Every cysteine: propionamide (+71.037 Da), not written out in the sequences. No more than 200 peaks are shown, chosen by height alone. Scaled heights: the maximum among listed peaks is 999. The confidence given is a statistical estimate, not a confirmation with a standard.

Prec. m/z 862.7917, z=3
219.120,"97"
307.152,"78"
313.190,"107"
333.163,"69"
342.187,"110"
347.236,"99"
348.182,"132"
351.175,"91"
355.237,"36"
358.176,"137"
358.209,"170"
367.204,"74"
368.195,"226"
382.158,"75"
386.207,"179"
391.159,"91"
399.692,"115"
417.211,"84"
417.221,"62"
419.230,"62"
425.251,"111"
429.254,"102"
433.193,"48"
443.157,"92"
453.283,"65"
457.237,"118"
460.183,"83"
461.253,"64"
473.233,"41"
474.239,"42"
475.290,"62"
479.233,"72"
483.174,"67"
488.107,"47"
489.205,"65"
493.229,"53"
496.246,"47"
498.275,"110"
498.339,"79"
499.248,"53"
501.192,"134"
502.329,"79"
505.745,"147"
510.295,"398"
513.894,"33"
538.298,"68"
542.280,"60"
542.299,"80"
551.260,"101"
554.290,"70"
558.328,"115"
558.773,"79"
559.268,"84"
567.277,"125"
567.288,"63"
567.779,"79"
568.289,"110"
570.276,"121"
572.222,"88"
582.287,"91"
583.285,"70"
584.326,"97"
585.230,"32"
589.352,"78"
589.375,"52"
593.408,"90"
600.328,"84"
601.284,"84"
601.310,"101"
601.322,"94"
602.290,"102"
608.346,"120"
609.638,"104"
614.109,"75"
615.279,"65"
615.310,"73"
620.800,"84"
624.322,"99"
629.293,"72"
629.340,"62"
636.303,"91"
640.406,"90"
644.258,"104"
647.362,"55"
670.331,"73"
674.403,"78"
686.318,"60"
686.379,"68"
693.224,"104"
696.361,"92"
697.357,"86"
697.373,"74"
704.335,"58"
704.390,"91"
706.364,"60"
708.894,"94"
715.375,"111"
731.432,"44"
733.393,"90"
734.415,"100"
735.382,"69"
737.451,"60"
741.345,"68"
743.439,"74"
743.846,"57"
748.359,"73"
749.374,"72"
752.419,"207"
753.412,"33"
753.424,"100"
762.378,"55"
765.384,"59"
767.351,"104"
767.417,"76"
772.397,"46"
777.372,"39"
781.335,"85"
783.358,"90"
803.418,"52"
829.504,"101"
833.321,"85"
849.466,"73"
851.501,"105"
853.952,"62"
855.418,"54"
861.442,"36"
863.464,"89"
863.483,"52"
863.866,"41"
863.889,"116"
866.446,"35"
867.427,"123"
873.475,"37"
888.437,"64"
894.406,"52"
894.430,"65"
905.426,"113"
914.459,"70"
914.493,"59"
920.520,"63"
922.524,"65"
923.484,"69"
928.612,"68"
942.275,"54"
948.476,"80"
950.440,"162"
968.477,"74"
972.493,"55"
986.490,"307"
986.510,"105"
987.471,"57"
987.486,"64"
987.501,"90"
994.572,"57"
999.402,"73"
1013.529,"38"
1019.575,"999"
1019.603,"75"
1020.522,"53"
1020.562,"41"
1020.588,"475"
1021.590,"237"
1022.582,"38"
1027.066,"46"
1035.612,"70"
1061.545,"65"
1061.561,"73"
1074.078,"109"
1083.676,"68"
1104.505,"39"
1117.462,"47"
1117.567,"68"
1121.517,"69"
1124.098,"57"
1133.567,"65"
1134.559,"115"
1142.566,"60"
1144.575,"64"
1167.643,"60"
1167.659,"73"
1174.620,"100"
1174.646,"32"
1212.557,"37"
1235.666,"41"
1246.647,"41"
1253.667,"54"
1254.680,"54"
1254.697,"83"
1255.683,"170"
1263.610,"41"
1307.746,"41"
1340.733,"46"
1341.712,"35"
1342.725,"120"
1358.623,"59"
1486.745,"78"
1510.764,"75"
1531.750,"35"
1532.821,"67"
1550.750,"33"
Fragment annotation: [(358.209, "a5"), (368.195, "b5-H2O"), (386.207, "b5"), (473.233, "b6"), (493.229, "internal YSEL"), (502.329, "y4"), (510.295, "y9++"), (589.352, "y5"), (601.284, "b7"), (734.415, "y6-H2O"), (735.382, "y6-NH3"), (752.419, "y6"), (753.424, "y6 iso1"), (851.501, "y7"), (922.524, "y8"), (968.477, "b11-H2O"), (986.490, "b11"), (987.486, "b11 iso1"), (1019.575, "y9"), (1133.567, "b12"), (1235.666, "y11-H2O"), (1246.647, "b13"), (1253.667, "y11"), (1254.680, "y11 iso1"), (1340.733, "y12"), (1550.750, "b16-NH3")]
Top hit: GSGALSQSQAVFLSSFPAVYSELLK, 90%
PTMs: none; Chemical formula: C118H184N28O37; Precursor error: +6.0 ppm; Protein: Dedicator of cytokinesis protein 4 (DOCK4, Q8N1I0); Residues: 752-776

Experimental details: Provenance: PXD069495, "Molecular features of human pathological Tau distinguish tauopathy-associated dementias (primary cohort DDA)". Material from Homo sapiens was analysed. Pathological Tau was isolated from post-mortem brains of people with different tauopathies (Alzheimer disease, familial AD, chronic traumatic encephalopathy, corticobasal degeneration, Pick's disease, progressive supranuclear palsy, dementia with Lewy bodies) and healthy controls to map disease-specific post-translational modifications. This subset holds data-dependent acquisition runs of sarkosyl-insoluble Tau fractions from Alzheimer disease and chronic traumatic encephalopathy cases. Conditions of this sample: material: cerebral cortex; clinical group: chronic traumatic encephalopathy; extract: sarkosyl-insoluble fraction. Cleavage enzyme: trypsin. Instrument: timsTOF Pro.